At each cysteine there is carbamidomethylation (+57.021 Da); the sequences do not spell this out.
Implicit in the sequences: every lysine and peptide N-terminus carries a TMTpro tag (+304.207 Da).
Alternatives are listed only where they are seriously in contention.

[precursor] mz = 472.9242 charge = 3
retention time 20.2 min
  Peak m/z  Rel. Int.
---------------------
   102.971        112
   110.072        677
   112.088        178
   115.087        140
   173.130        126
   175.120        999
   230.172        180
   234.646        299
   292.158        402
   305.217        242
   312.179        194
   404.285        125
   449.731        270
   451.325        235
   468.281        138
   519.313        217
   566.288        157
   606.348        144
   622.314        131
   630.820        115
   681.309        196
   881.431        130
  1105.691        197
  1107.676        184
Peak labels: y1 = 175.120, y2 = 312.179, y3 = 468.281, y3 2+ = 234.646, y4 2+ = 292.158, y7 2+ = 449.731, b1 = 404.285, b2 = 519.313, b3 = 606.348, y4-NH3 = 566.288, y5-NH3 = 681.309, y7-NH3 = 881.431, H immonium = 110.072, R-NH3 immonium = 112.088, cleaved tag = 305.217
Peptide call: VDSIDDRHR
Estimated confidence: 0.99
Modified residues: only the fixed ones | Formula: C52[13C]7H98N18[15N]2O20 | Backbone bonds with an ion: 7 of 8 | From protein: Spectrin beta chain, non-erythrocytic 1 (Sptbn1, Q62261) | Position in protein: 1250-1258 | Species: Mus musculus

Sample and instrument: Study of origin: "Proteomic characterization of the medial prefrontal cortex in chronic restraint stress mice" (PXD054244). Biological source: Mus musculus. Recorded for this sample: material: medial prefrontal cortex. Enzymatic digestion was performed using trypsin. Instrument used: Orbitrap Fusion Lumos.